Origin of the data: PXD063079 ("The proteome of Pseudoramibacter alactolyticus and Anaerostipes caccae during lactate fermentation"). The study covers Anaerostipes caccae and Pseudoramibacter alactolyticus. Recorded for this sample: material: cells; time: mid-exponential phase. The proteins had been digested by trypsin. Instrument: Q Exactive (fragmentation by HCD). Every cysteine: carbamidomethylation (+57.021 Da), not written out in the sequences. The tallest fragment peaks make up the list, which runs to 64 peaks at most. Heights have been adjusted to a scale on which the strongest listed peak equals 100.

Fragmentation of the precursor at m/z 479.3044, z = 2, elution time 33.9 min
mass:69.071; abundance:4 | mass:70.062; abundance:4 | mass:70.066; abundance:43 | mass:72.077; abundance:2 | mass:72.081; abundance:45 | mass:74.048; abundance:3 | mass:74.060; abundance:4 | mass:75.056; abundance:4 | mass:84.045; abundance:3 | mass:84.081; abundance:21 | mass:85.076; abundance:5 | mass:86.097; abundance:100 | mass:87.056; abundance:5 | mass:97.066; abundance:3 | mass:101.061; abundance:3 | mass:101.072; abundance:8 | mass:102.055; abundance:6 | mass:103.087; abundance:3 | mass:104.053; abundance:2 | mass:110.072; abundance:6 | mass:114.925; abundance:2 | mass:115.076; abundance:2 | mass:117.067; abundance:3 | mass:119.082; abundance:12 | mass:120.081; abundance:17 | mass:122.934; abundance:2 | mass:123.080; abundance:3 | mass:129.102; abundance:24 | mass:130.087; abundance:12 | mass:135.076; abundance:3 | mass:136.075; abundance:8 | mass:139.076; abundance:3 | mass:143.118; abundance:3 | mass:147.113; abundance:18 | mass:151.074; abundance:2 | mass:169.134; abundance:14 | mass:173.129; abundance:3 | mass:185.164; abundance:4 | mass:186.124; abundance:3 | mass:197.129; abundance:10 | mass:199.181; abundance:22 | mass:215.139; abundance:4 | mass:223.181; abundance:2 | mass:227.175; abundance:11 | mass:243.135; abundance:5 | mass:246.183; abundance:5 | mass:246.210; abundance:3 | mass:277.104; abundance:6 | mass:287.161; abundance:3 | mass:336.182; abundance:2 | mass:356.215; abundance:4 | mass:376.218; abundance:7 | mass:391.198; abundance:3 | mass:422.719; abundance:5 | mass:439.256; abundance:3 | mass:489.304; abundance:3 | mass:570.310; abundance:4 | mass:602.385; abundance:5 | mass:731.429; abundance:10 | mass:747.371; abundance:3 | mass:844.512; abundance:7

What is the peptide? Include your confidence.
ILELLTQK
How sure: very strong

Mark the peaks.
74.060 -> imm. T, 84.045 -> imm. E-H2O, 84.081 -> imm. K-NH3, 86.097 -> imm. L/I, 101.072 -> imm. Q, 102.055 -> imm. E, 129.102 -> y1-H2O, 130.087 -> y1-NH3, 147.113 -> y1, 199.181 -> a2, 227.175 -> b2, 356.215 -> b3, 376.218 -> y3, 489.304 -> y4, 602.385 -> y5, 731.429 -> y6, 844.512 -> y7

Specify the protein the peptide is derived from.
Lactose phosphotransferase system repressor (ANACAC_01623, B0MDI0, Anaerostipes caccae), residues 8 to 15.

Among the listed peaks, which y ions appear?
y1, y3, y4, y5, y6 and y7.

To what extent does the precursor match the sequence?
The expected m/z is 479.3026, making the error +3.8 ppm.